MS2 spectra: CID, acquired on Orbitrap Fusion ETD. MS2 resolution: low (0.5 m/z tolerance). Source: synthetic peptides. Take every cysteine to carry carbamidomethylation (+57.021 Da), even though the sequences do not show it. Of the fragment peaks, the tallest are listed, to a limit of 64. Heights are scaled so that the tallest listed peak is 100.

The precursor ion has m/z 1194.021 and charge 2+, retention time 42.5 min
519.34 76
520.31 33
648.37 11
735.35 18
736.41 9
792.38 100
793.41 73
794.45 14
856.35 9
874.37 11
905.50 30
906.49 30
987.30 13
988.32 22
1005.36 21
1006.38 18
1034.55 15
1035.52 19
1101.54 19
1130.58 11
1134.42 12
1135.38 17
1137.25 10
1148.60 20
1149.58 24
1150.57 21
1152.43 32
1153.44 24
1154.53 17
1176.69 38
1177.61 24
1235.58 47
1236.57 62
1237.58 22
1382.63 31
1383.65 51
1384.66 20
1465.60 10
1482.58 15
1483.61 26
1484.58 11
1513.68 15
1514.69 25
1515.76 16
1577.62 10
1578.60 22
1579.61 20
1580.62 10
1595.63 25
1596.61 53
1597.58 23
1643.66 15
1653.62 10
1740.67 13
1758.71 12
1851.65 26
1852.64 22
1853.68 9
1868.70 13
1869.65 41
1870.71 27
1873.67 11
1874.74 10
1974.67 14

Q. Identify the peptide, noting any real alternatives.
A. DGQLTDDEMFSNEIGSEPFQK
Conf.: firm
Other candidates: n/a

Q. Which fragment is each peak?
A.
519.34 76 y4
520.31 33 y4 13C
648.37 11 y5
735.35 18 y6
736.41 9 y6 13C
792.38 100 y7
793.41 73 none
794.45 14 none
856.35 9 b8-H2O
874.37 11 b8
905.50 30 y8
906.49 30 none
987.30 13 b9-H2O or y17(2+)
988.32 22 b9-NH3
1005.36 21 b9
1006.38 18 none
1034.55 15 y9
1035.52 19 none
1101.54 19 none
1130.58 11 y10-H2O
1134.42 12 b10-H2O
1135.38 17 b10-NH3
1137.25 10 none
1148.60 20 y10
1149.58 24 none
1150.57 21 none
1152.43 32 b10
1153.44 24 b10 13C
1154.53 17 none
1176.69 38 none
1177.61 24 none
1235.58 47 y11
1236.57 62 none
1237.58 22 none
1382.63 31 y12
1383.65 51 none
1384.66 20 none
1465.60 10 b13-NH3
1482.58 15 b13
1483.61 26 none
1484.58 11 none
1513.68 15 y13
1514.69 25 none
1515.76 16 none
1577.62 10 b14-H2O
1578.60 22 b14-NH3
1579.61 20 b14-NH3 13C
1580.62 10 none
1595.63 25 b14
1596.61 53 none
1597.58 23 none
1643.66 15 none
1653.62 10 none
1740.67 13 none
1758.71 12 none
1851.65 26 b17-NH3
1852.64 22 b17-NH3 13C
1853.68 9 none
1868.70 13 b17
1869.65 41 none
1870.71 27 none
1873.67 11 none
1874.74 10 none
1974.67 14 none

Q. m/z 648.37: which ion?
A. For m/z 648.37, the assignment is y5: the last 5 residues (EPFQK), charge 1+.